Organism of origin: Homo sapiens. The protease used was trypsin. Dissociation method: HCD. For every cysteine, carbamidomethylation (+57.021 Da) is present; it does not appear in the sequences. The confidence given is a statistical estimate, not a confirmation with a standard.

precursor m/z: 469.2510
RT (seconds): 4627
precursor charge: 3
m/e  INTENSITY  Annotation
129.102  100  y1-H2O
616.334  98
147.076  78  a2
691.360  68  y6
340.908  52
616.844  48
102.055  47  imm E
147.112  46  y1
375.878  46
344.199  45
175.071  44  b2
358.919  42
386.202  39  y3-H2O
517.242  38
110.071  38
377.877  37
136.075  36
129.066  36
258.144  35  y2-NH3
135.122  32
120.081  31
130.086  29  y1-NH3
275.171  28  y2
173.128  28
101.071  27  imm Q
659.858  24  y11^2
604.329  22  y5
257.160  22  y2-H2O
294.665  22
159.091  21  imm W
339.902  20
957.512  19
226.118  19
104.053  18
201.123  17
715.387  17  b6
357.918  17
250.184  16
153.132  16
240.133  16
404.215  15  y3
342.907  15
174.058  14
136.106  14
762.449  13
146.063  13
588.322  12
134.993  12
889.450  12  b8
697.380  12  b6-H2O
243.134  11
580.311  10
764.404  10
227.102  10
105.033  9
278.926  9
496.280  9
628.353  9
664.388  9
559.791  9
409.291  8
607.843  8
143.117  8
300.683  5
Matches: {"SSWRVVSSIEQK": 0.99}
Mods: none
Formula: C61H100N18O20
Theoretical neutral mass: 1404.7361 Da
Error: -3.5 ppm
Share of listed intensity explained: 41%
Measured neutral mass: 1404.731 Da
Residues the ladder does not order: W3-V6